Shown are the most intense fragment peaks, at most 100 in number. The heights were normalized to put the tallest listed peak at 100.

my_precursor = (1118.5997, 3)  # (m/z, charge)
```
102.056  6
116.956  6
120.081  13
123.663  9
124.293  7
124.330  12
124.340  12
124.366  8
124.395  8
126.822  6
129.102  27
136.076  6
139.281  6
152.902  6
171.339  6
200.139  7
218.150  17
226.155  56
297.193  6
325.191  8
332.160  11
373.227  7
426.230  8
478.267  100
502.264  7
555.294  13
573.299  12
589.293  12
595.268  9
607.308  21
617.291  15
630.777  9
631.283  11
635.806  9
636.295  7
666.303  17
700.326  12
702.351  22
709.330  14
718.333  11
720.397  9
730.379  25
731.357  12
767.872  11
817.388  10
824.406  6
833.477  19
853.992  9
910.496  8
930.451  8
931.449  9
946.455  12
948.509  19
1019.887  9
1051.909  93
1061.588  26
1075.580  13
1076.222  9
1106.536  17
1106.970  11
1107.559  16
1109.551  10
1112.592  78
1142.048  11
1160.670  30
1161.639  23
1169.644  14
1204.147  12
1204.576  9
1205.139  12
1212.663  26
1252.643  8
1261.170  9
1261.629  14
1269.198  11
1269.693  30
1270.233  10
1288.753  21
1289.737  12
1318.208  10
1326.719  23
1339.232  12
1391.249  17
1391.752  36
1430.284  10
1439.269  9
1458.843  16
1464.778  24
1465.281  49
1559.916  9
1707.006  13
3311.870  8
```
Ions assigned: y4 478.27 | y28³⁺ 1051.91 | precursor-H2O³⁺ 1112.59 | PK internal 226.16 | y26²⁺ M+1 1465.28 | y25²⁺ M+1 1391.75 | y23²⁺ M+1 1269.69 | y10 1160.67 | y1-H2O 129.10 | y22²⁺ 1212.66 | y9 1061.59 | PKFEDL internal 730.38 | y26²⁺ 1464.78 | y24²⁺ 1326.72 | b6 702.35 | y5 607.31 | y11 1288.75 | y7 833.48 | y8 948.51 | y25²⁺ 1391.25 | y2 218.15 | y13 1458.84 | PKFED internal 617.29 | b13-H2O²⁺ 709.33 | y15 1707.01 | y29³⁺ 1075.58 | b5-H2O 555.29 | imm. F 120.08 | y5-H2O 589.29 | y22-NH3²⁺ 1204.15 | b5 573.30 | b13²⁺ 718.33 | y23²⁺ 1269.20 | b14²⁺ 767.87 | PYA internal 332.16 | b7 817.39 | y24-NH3²⁺ 1318.21 | b23²⁺ 1261.17 | y14 1559.92 | y15²⁺ 853.99 | y6 720.40 | b8 M+1 931.45 | b23-NH3²⁺ 1252.64 | b8 930.45 | b4 426.23 | y2-H2O 200.14 | PKFE internal 502.26 | APK internal 297.19 | b15²⁺ 824.41 | imm. Y 136.08 | a1 102.06
Call: EAPKFEDLSTSTEVLFTGIKVIDLIEPYAK
Match confidence: 0.99
Modified residues: none; Mass error: +2.3 ppm; Intensity explained: 71%; Bonds covered: 21 of 29; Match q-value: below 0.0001; Source protein: ATP synthase subunit beta (atpD, F0RER9); Residues: 119-148; Precursor neutral mass: 3352.777 Da

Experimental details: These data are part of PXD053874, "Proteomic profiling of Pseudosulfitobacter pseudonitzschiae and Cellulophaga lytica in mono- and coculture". The study covers Cellulophaga lytica and Pseudosulfitobacter pseudonitzschiae. Enzymatic digestion was performed using trypsin. For these measurements the instrument was Orbitrap Exploris 480 and fragmentation was done by HCD.